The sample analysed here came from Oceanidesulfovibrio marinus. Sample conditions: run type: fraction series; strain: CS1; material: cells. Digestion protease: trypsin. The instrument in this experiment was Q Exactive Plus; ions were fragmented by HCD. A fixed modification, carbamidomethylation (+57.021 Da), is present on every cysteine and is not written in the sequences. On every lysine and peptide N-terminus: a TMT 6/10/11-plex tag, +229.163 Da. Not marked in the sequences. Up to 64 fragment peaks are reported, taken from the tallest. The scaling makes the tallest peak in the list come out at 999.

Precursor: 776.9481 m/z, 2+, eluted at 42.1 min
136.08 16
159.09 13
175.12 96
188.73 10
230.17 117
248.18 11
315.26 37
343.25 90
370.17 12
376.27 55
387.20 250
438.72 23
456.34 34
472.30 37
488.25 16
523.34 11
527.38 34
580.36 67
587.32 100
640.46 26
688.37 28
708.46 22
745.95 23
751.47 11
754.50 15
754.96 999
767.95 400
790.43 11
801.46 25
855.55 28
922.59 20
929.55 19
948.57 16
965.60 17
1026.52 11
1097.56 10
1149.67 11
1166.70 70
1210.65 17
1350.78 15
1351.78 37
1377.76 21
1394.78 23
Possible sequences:
- LIAINTPVDPDR (prob. 99%)
Mods: only the fixed ones | Precursor mass error: -0.5 ppm | Cleavages seen: 8 of 11 | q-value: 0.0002 | From protein: Hsp20/alpha crystallin family protein (DQK91_13530, A0A6P1ZIB0) | Position in protein: 96-107 | Observed mass: 1551.882 Da
Matched peaks: {"175.12": "y1+", "230.17": "tag ion", "315.26": "a1+", "343.25": "b1+", "370.17": "y3-NH3+", "387.20": "y3+", "456.34": "b2+", "527.38": "b3+", "640.46": "b4+", "754.50": "b5+", "767.95": "precursor-H2O++", "855.55": "b6+", "1026.52": "y9+", "1097.56": "y10+", "1149.67": "b9-NH3+", "1166.70": "b9+", "1210.65": "y11+"}